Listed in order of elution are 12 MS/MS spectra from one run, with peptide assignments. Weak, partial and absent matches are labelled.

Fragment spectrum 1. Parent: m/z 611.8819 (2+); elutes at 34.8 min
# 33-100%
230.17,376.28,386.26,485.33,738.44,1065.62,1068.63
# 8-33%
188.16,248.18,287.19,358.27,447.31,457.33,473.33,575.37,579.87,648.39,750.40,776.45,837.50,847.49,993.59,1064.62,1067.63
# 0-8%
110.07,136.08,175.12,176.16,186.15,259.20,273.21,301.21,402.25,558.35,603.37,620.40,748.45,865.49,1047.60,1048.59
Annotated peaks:
y1: 376.28
y2: 447.31
y3: 575.37
y4: 738.44
y5: 837.50
b1: 287.19
b2: 386.26
b3: 485.33
b4: 648.39
b5: 776.45
b6: 847.49
y3-NH3: 558.35
a1: 259.20
a2: 358.27
a3: 457.33
a4: 620.40
a5: 748.45
parent-NH3++: 603.37
imm Y: 136.08
tag ion: 230.17
Putative peptide: (+229.16)-GVVYQAK(+229.16) - very high
Intensity explained: 62%
Bonds covered: 6 of 6
Neutral mass: 1221.749 Da

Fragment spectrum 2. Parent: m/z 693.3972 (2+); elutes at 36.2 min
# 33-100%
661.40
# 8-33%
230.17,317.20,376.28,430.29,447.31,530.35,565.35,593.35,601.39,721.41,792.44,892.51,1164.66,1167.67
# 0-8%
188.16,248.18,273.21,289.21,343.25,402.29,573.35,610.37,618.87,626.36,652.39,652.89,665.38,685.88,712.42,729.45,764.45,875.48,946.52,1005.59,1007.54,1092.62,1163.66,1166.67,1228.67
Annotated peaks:
y1: 376.28
y2: 447.31
y4: 665.38
b1: 317.20
b2: 430.29
b3: 593.35
b4: 721.41
b5: 792.44
y3-CH4SO: 530.35
y4-CH4SO: 601.39
y5-CH4SO: 729.45
y6-CH4SO: 892.51
y7-CH4SO: 1005.59
b6-CH4SO: 875.48
b7-CH4SO: 946.52
a1: 289.21
a2: 402.29
a3: 565.35
a5: 764.45
parent-CH4SO++: 661.40
tag ion: 230.17
Putative peptide: (+229.16)-SLYQAM(+15.99)AK(+229.16) - very high
Intensity explained: 78%
Bonds covered: 7 of 7
Neutral mass: 1384.780 Da

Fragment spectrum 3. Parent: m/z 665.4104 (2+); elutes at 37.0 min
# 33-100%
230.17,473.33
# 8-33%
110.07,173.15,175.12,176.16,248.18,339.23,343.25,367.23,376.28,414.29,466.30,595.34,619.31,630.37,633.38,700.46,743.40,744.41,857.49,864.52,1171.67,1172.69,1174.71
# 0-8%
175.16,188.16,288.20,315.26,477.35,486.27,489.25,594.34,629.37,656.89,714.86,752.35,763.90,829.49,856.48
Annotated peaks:
y1: 376.28
y2: 473.33
y4: 700.46
b1: 367.23
b2: 466.30
b3: 629.37
b4: 743.40
b5: 856.48
a1: 339.23
imm H: 110.07
tag ion: 230.17
b3 isotope: 630.37
b4 isotope: 744.41
Putative peptide: (+229.16)-HVYNLPK(+229.16) via the M+1 peak - very high
Intensity explained: 55%
Bonds covered: 6 of 6
Neutral mass: 1328.806 Da (M+1 peak)

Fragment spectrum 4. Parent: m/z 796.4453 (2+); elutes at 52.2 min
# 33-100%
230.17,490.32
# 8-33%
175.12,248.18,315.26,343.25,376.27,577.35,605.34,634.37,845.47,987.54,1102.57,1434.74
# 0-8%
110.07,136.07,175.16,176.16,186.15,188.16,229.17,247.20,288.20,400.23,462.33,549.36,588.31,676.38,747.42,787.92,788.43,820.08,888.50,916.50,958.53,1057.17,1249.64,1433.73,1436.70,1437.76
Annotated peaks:
y1: 376.27
y3: 605.34
y4: 676.38
y5: 747.42
y10: 1249.64
b1: 343.25
b2: 490.32
b3: 577.35
b4: 634.37
b6: 845.47
b7: 916.50
b8: 987.54
b9: 1102.57
y3-NH3: 588.31
a1: 315.26
a2: 462.33
a3: 549.36
tag ion: 230.17
Putative peptide: (+229.16)-LFSGPNAAN(+0.98)NK(+229.16) - moderate; alternatively (+229.16)-LFSGPNAANN(+0.98)K(+229.16) - very low
Neutral mass: 1590.876 Da

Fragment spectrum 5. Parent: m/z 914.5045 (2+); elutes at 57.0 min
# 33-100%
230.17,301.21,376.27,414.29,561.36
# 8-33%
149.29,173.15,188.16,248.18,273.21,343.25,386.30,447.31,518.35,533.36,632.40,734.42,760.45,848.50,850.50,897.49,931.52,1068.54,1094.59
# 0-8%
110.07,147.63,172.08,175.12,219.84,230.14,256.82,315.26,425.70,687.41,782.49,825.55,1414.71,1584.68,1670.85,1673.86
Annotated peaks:
y1: 376.27
y2: 447.31
y3: 518.35
y5: 734.42
y6: 897.49
y8: 1068.54
y11: 1414.71
b1: 301.21
b2: 414.29
b3: 561.36
b4: 632.40
b5: 760.45
b7: 931.52
b8: 1094.59
a1: 273.21
a2: 386.30
a3: 533.36
tag ion: 230.17
Putative peptide: (+229.16)-ALFAQGNYSEAAK(+229.16) - very high
Intensity explained: 72%
Bonds covered: 10 of 12
Neutral mass: 1826.994 Da

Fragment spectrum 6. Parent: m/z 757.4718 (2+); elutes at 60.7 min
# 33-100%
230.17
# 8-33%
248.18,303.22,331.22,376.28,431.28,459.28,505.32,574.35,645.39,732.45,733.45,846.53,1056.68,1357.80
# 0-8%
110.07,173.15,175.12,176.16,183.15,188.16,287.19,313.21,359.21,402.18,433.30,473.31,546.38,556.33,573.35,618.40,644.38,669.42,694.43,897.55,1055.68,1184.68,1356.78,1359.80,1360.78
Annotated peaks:
y1: 376.28
y2: 505.32
y3: 618.40
y4: 732.45
y7: 1055.68
b1: 331.22
b2: 459.28
b3: 556.33
b4: 669.42
a1: 303.22
a2: 431.28
tag ion: 230.17
Putative peptide: (+229.16)-TQPILNLEK(+229.16) - very high
Intensity explained: 52%
Bonds covered: 8 of 8
Neutral mass: 1512.929 Da

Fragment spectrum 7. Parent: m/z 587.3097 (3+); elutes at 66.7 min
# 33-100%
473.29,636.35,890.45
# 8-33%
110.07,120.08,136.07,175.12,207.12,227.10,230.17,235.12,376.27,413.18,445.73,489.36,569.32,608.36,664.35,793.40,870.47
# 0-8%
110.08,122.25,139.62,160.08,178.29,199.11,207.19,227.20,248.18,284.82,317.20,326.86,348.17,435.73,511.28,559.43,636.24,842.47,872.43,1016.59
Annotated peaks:
y1: 175.12
y4: 664.35
y5: 793.40
y6: 890.45
y6++: 445.73
b1: 317.20
b3: 473.29
b4: 636.35
b6: 870.47
b6++: 435.73
y2-NH3: 348.17
y6-H2O: 872.43
a4: 608.36
int(PE-CO): 199.11
int(PH-CO): 207.12
int(PE): 227.10
int(PH): 235.12
int(PEW): 413.18
imm H: 110.07
imm Y: 136.07
tag ion: 230.17
Putative peptide: (+229.16)-SVGYPHPEWIW(+3.99)R - high
Intensity explained: 78%
Bonds covered: 7 of 11
Protein match: Neuroplastin (Nptn, P97300)
Neutral mass: 1758.907 Da

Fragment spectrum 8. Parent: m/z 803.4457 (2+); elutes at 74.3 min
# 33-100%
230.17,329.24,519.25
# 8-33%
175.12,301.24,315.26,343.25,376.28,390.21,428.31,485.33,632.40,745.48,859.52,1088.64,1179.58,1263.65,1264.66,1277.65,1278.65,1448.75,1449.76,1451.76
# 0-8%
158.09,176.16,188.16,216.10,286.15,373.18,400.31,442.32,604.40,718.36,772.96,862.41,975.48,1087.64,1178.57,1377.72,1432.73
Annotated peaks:
y1: 175.12
y3: 390.21
y4: 519.25
y10: 1178.57
y11: 1277.65
b1: 329.24
b2: 428.31
b3: 485.33
b4: 632.40
b5: 745.48
b6: 859.52
b8: 1087.64
y1-NH3: 158.09
y2-NH3: 286.15
y3-NH3: 373.18
a1: 301.24
a2: 400.31
a4: 604.40
int(SQ): 216.10
tag ion: 230.17
Putative peptide: (+229.16)-VVGFLNIDESQR - very high
Intensity explained: 60%
Bonds covered: 9 of 11
Neutral mass: 1604.877 Da

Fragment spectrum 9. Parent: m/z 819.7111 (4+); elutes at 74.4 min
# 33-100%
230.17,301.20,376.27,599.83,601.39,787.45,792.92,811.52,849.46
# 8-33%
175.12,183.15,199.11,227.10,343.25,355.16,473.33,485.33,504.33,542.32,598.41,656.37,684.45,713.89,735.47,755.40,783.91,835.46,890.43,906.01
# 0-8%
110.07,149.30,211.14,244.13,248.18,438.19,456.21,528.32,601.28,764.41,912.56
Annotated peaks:
y1: 376.27
y2: 504.33
y3: 601.39
y3++: 301.20
y5: 811.52
y6: 912.56
b3: 485.33
b4: 598.41
b5: 735.47
b9++: 542.32
b10++: 599.83
b11++: 656.37
b12++: 713.89
b13++: 764.41
b14++: 792.92
b15++: 849.46
b16++: 906.01
b13-H2O++: 755.40
b14-H2O++: 783.91
int(LP-CO): 183.15
int(PT): 199.11
int(LP): 211.14
int(PE): 227.10
int(PEQ): 355.16
int(TPEQ): 456.21
imm H: 110.07
tag ion: 230.17
Putative peptide: (+229.16)-AALLHGGPHDLDTGLLPTPEQTPLPQK(+229.16) via the M+1 peak - very high
Intensity explained: 80%
Bonds covered: 16 of 26
Protein match: Semaphorin-6B (Sema6b, O54951)
Neutral mass: 3274.815 Da (M+1 peak)

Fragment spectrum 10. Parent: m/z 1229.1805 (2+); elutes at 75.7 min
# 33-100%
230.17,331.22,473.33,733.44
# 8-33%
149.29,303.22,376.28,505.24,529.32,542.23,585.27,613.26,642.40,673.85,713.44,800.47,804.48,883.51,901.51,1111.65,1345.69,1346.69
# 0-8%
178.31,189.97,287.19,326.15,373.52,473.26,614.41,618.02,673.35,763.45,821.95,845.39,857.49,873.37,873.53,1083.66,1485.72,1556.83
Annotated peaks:
y1: 376.28
y2: 473.33
y4: 733.44
y5: 804.48
y10: 1345.69
y10++: 673.35
b1: 331.22
b3: 529.32
b4: 642.40
b5: 713.44
b6: 800.47
b7: 901.51
b9: 1111.65
b7-H2O: 883.51
a1: 303.22
a4: 614.41
a9: 1083.66
int(PPM): 326.15
int(PPMSE): 542.23
int(PPMSEA): 613.26
tag ion: 230.17
y10++ isotope: 673.85
y10 isotope: 1346.69
Putative peptide: (+229.16)-TPTLASTPIPPMSEAPYPK(+229.16) via the M+1 peak - very high
Intensity explained: 83%
Bonds covered: 11 of 18
Protein match: Nestin (Nes, Q6P5H2)
Neutral mass: 2456.346 Da (M+1 peak)

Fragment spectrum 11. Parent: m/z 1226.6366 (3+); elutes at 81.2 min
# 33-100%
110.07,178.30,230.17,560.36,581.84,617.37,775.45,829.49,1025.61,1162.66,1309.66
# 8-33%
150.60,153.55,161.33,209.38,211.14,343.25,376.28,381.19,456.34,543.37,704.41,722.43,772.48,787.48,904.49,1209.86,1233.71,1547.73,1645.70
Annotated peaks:
y1: 376.28
y3: 560.36
y4: 617.37
y5: 704.41
y6: 775.45
y7: 904.49
y11: 1309.66
b1: 343.25
b2: 456.34
b3: 543.37
b5: 772.48
b6: 829.49
b8: 1025.61
b9: 1162.66
b9++: 581.84
b10: 1233.71
b12++: 722.43
int(PI): 211.14
imm H: 110.07
tag ion: 230.17
Putative peptide: (+229.16)-LISQTGPVHAPIFTM(+15.99)SVEVDGSNFEASGPSK(+229.16) via the M+1 peak - very high
Intensity explained: 79%
Bonds covered: 16 of 30
Protein match: Interleukin enhancer-binding factor 3 (Ilf3, Q9Z1X4)
Neutral mass: 3676.888 Da (M+1 peak)

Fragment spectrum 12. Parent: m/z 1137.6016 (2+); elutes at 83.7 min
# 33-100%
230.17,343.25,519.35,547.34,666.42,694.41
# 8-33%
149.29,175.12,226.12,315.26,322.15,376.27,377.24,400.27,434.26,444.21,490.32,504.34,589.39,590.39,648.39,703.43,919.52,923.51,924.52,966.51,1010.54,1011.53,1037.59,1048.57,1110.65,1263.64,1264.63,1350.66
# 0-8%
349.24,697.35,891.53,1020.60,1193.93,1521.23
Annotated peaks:
y1: 376.27
y2: 504.34
y6: 966.51
y9: 1263.64
y10: 1350.66
b1: 377.24
b2: 434.26
b3: 547.34
b4: 648.39
b6: 923.51
b7: 1010.54
a1: 349.24
a3: 519.35
tag ion: 230.17
b6 isotope: 924.52
y9 isotope: 1264.63
Putative peptide: (+229.16)-FGLTFQSPAEADEFQK(+229.16) via the M+1 peak - very high
Intensity explained: 47%
Bonds covered: 9 of 15
Neutral mass: 2273.189 Da (M+1 peak)

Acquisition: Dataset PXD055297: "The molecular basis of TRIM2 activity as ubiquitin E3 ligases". Organisms in this study: Homo sapiens and Mus musculus. Sample conditions: method: TMT isobaric labelling, high pH reversed-phase fractionation, nanoLC-MS/MS DDA; fraction: fraction 3. Cleaved with trypsin. Note that fragmentation was by HCD.